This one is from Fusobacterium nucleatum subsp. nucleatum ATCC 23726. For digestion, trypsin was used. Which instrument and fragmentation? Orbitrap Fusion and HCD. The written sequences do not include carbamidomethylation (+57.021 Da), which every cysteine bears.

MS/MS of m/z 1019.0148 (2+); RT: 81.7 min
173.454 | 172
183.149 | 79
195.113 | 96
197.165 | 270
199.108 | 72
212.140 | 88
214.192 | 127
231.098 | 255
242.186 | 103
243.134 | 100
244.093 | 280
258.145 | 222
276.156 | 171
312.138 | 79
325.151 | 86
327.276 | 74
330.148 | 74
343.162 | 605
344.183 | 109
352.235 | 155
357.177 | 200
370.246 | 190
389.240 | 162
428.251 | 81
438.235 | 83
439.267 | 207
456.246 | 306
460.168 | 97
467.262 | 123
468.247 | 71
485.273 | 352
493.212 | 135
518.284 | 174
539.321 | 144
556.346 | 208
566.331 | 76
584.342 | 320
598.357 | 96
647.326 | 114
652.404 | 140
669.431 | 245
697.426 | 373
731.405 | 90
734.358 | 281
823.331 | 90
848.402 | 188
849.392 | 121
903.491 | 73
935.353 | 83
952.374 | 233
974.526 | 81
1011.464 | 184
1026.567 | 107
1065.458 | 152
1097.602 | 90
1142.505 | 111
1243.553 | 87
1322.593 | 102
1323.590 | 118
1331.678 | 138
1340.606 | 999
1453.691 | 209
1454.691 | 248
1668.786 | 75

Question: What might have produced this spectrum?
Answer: KIQDVLPTMYNSEEIEK (prob. 0.99)

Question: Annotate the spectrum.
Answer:
| m/z | ion |
|---|---|
| 199.11 | int(PT) |
| 214.19 | a2 |
| 242.19 | b2 |
| 243.13 | int(EI) |
| 244.09 | int(QD) |
| 258.15 | y2-H2O |
| 276.16 | y2 |
| 312.14 | int(PTM-H2O) |
| 330.15 | int(PTM) |
| 343.16 | int(QDV) |
| 352.24 | b3-H2O |
| 357.18 | int(IQD) |
| 370.25 | b3 |
| 389.24 | y3 |
| 456.25 | int(IQDV) |
| 460.17 | int(NSEE) |
| 467.26 | b4-H2O |
| 468.25 | b4-NH3 |
| 485.27 | b4 |
| 493.21 | int(PTMY) |
| 518.28 | y4 |
| 556.35 | a5 |
| 566.33 | b5-H2O |
| 584.34 | b5 |
| 647.33 | y5 |
| 669.43 | a6 |
| 697.43 | b6 |
| 734.36 | y6 |
| 848.40 | y7 |
| 1011.46 | y8 |
| 1026.57 | b9 |
| 1142.51 | y9 |
| 1243.55 | y10 |
| 1322.59 | y11-H2O |
| 1323.59 | y11-NH3 |
| 1340.61 | y11 |
| 1453.69 | y12 |
| 1454.69 | y12 iso1 |

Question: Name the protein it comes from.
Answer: Uncharacterized protein (HMPREF0397_1010, D5RCS5), residues 88 to 104.

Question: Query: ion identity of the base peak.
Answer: m/z 1340.606 is due to y11, that is, the last 11 residues (PTMYNSEEIEK), charge 1+.

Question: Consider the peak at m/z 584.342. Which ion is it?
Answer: m/z 584.342 is identified as b5, representing the first 5 residues (KIQDV), charge 1+.